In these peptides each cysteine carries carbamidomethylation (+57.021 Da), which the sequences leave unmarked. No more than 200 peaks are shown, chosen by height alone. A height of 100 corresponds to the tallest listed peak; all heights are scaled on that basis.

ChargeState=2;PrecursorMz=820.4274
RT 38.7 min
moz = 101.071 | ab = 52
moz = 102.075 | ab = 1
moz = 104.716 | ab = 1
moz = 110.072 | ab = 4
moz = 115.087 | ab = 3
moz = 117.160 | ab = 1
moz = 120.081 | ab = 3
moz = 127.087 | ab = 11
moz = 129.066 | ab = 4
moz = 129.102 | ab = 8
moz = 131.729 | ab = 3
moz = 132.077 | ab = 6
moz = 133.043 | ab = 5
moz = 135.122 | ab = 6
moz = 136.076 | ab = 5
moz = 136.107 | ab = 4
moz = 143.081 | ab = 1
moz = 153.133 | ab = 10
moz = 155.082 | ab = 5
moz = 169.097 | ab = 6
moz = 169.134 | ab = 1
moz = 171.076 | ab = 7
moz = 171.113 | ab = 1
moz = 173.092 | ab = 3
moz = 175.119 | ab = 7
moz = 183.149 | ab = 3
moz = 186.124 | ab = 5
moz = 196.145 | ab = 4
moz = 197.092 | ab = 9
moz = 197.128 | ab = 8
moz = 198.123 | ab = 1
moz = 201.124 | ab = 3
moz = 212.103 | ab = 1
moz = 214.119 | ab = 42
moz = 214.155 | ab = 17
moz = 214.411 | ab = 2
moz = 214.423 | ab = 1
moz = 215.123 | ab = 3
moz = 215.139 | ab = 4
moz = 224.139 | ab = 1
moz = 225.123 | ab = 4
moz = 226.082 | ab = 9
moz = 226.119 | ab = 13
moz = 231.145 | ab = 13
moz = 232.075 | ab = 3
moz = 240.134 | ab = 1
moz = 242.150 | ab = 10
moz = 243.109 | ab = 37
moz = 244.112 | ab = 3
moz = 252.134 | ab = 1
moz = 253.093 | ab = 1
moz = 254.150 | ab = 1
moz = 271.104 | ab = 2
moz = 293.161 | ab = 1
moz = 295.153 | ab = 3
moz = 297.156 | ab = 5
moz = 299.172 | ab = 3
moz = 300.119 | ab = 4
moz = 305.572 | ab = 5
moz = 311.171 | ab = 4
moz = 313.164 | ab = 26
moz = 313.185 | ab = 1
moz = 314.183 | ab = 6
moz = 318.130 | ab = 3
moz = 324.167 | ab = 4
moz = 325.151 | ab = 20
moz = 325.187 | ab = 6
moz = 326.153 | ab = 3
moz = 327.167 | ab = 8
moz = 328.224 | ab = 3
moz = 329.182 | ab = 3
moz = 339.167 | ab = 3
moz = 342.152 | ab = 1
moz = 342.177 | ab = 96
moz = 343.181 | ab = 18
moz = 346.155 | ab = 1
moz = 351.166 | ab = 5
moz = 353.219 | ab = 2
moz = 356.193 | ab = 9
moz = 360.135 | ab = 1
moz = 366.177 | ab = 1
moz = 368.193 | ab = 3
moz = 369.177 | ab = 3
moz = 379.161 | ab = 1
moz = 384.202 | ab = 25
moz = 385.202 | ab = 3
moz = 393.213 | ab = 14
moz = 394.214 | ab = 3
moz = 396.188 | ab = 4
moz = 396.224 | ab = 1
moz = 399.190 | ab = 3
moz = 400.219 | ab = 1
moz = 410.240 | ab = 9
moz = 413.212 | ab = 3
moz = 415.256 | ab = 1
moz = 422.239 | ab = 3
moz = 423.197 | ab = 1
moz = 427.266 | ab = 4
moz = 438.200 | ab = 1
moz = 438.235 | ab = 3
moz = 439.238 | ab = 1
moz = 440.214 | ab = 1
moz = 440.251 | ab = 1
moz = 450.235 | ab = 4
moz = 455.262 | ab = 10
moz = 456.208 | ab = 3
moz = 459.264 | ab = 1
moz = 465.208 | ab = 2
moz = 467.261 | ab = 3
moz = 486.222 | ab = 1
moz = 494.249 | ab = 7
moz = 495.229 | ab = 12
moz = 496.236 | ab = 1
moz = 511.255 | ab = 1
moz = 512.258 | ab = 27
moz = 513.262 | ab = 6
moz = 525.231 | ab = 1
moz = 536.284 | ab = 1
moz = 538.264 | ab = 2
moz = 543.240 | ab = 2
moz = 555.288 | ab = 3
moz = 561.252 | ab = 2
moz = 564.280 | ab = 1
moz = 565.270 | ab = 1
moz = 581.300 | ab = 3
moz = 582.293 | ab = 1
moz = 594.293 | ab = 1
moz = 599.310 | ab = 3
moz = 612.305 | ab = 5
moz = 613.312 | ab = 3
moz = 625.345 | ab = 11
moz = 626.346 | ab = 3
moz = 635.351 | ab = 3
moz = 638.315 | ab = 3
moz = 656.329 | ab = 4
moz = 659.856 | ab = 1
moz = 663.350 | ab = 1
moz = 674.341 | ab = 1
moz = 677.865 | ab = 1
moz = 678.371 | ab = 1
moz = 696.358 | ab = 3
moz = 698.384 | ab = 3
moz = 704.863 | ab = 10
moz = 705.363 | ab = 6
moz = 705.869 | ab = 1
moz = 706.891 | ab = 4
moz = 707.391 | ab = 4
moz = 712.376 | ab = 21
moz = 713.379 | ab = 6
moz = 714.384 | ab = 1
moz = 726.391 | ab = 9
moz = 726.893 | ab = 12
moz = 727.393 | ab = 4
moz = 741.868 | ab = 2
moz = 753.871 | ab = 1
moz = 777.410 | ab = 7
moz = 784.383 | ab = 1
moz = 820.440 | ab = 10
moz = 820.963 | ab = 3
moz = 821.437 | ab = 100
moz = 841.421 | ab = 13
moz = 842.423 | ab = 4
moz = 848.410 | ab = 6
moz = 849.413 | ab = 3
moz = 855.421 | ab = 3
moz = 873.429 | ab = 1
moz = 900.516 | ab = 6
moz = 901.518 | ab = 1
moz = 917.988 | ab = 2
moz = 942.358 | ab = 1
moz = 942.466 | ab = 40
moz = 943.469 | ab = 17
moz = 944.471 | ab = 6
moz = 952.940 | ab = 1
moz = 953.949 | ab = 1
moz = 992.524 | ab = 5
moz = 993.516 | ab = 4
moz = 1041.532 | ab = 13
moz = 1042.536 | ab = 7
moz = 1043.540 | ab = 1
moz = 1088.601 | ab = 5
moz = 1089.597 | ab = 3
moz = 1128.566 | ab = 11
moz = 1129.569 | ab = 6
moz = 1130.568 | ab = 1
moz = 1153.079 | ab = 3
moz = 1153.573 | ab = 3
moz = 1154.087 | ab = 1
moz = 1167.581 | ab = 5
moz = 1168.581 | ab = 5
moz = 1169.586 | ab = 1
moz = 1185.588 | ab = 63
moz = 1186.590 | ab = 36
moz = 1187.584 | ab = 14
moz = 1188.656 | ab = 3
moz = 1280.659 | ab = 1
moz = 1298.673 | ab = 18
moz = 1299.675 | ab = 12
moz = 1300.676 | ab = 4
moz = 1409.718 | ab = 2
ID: VNQIGSVTESLQACK(+6.02) - low, 50%; else VNQIGSVTESIQACK(+6.02) - low, 50%
Assignments (best match): 101.071 imm Q, 102.075 imm Q 13C, 133.043 imm C(cam), 135.122 y1-H2O, 136.107 y1-NH3, 153.133 y1, 171.113 IG internal, 186.124 a2, 197.092 b2-NH3, 201.124 VT internal, 214.119 b2, 214.155 QI-CO internal, 232.075 AC internal, 242.150 QI internal, 243.109 NQ internal, 244.112 NQ internal 13C, 295.153 y2-H2O, 299.172 QIG internal, 300.119 TES-H2O internal, 311.171 SLQ-H2O internal, 313.164 y2, 313.185 LQA internal, 314.183 a3, 318.130 TES internal, 324.167 b3-H2O, 325.151 b3-NH3, 326.153 b3-NH3 13C, 329.182 SLQ internal, 342.177 b3, 343.181 b3 13C, 356.193 NQI internal, 360.135 QAC internal, 384.202 y3, 385.202 y3 13C, 400.219 SLQA internal, 413.212 NQIG internal, 427.266 a4, 438.235 b4-NH3, 439.238 b4-NH3 13C, 455.262 b4, 494.249 y4-H2O, 495.229 y4-NH3, 496.236 y4-NH3 13C, 512.258 y4, 513.262 y4 13C, 581.300 b6-H2O, 582.293 b6-NH3, 599.310 b6, 625.345 y5, 626.346 y5 13C, 698.384 b7, 704.863 y13-H2O^2+, 705.363 y13-H2O^2+ 13C, 705.869 y13-H2O^2+ 13C2, 712.376 y6, 713.379 y6 13C, 714.384 y6 13C2, 841.421 y7, 842.423 y7 13C, 942.466 y8, 943.469 y8 13C, 944.471 y8 13C2, 1041.532 y9, 1042.536 y9 13C, 1043.540 y9 13C2, 1128.566 y10, 1129.569 y10 13C, 1130.568 y10 13C2, 1167.581 y11-H2O, 1168.581 y11-H2O 13C, 1169.586 y11-H2O 13C2, 1185.588 y11, 1186.590 y11 13C, 1187.584 y11 13C2, 1280.659 y12-H2O, 1298.673 y12, 1299.675 y12 13C, 1300.676 y12 13C2

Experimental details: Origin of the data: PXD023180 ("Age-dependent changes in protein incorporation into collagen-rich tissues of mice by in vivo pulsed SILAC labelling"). The analysed material came from Mus musculus. Proteins were digested with trypsin. Fragmentation was carried out by HCD.